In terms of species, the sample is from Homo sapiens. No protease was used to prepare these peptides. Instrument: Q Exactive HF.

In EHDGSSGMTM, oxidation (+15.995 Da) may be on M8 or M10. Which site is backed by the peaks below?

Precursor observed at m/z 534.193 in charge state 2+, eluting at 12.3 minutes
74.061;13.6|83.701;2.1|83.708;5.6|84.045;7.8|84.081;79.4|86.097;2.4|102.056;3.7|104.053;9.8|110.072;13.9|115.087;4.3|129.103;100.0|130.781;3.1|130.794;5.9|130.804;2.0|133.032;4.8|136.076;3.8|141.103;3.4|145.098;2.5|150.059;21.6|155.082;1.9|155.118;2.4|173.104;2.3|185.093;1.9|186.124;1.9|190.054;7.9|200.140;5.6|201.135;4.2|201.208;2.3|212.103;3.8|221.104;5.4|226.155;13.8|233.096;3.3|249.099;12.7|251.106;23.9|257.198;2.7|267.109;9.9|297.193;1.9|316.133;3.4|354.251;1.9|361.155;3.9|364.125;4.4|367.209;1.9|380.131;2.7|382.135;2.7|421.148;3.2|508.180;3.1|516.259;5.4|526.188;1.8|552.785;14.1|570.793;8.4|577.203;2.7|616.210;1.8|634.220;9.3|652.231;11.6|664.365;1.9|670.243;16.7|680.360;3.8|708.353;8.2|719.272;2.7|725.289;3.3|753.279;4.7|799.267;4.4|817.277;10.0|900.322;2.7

M8 is the modified position, so the peptide reads EHDGSSGM(+15.99)TM. Judged by y1 at 150.059, y2 at 251.106 and b8 at 817.277, the fit is to M8 and not to M10.

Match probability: 99%
Fragment ions: 150.059 (y1) | 251.106 (y2) | 267.109 (b2) | 382.135 (b3) | 526.188 (b5) | 670.243 (b7) | 817.277 (b8) | 233.096 (y2-18) | 380.131 (y3-18) | 249.099 (b2-18) | 364.125 (b3-18) | 421.148 (b4-18) | 508.180 (b5-18) | 652.231 (b7-18) | 753.279 (b8-64) | 799.267 (b8-18) | 900.322 (b9-18) | 102.056 (a1) | 74.061 (imm T) | 84.045 (imm E-18) | 104.053 (imm M) | 110.072 (imm H)